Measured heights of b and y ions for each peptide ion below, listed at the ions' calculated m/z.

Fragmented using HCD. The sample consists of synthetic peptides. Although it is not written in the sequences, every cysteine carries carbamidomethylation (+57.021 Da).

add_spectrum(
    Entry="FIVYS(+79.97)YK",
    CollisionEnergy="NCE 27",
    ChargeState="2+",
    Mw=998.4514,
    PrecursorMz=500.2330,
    ions=[(147.1128, 14, "y1"), (261.1598, 63, "b2"), (310.1761, 14, "y2"), (360.2282, 5, "b3"), (370.1568, 2, "y5^2+"), (477.1745, 6, "y3"), (640.2378, 11, "y4"), (739.3062, 100, "y5"), (852.3903, 14, "y6")]
)

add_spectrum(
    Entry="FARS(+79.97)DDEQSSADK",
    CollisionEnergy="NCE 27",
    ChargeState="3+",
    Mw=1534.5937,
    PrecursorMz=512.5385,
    ions=[(147.1128, 12, "y1"), (219.1128, 5, "b2"), (262.1397, 9, "y2"), (318.1534, 9, "y6^2+"), (329.1233, 5, "b5^2+"), (333.1768, 12, "y3"), (386.6367, 28, "b6^2+"), (420.2089, 31, "y4"), (451.1580, 23, "b7^2+"), (507.2409, 100, "y5"), (515.1873, 22, "b8^2+"), (635.2995, 38, "y6"), (657.2392, 8, "b5"), (659.2513, 9, "y11^2+"), (694.7699, 11, "y12^2+"), (764.3421, 11, "y7"), (772.2662, 28, "b6"), (901.3088, 29, "b7")]
)

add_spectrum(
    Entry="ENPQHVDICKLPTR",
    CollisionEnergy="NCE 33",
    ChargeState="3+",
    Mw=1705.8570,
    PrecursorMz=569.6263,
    ions=[(175.1190, 12, "y1"), (187.1133, 3, "y3^2+"), (243.6554, 3, "y4^2+"), (244.0928, 15, "b2"), (276.1666, 3, "y2"), (307.7029, 6, "y5^2+"), (373.2194, 100, "y3"), (387.7182, 16, "y6^2+"), (444.2602, 20, "y7^2+"), (486.3035, 50, "y4"), (501.7737, 7, "y8^2+"), (551.3079, 13, "y9^2+"), (606.2631, 1, "b5"), (614.3984, 33, "y5"), (619.8373, 66, "y10^2+"), (667.8297, 1, "b11^2+"), (683.8666, 6, "y11^2+"), (705.3315, 2, "b6"), (732.3930, 64, "y12^2+"), (774.4291, 20, "y6"), (789.4145, 2, "y13^2+"), (820.3584, 4, "b7"), (887.5131, 8, "y7"), (933.4424, 3, "b8"), (1002.5401, 17, "y8"), (1093.4731, 2, "b9"), (1101.6085, 10, "y9"), (1238.6674, 6, "y10")]
)

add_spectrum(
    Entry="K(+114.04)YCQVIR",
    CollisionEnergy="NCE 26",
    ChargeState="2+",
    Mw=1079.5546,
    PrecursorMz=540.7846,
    ions=[(175.1190, 28, "y1"), (288.2030, 21, "y2"), (387.2714, 14, "y3"), (406.2085, 21, "b2"), (515.3300, 20, "y4"), (566.2391, 10, "b3"), (675.3607, 100, "y5"), (694.2977, 4, "b4"), (793.3661, 12, "b5"), (838.4240, 43, "y6"), (906.4502, 13, "b6")]
)

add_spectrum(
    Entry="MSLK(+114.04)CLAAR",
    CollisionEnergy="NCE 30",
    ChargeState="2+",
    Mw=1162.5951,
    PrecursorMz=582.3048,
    ions=[(175.1190, 24, "y1"), (219.0798, 19, "b2"), (246.1561, 21, "y2"), (317.1932, 31, "y3"), (332.1638, 2, "b3"), (416.7265, 31, "y6^2+"), (430.2773, 19, "y4"), (473.2686, 62, "y7^2+"), (516.7845, 42, "y8^2+"), (574.3018, 10, "b4"), (590.3079, 100, "y5"), (734.3324, 4, "b5"), (832.4458, 63, "y6"), (847.4164, 4, "b6"), (945.5298, 30, "y7"), (989.4907, 3, "b8"), (1032.5619, 27, "y8")]
)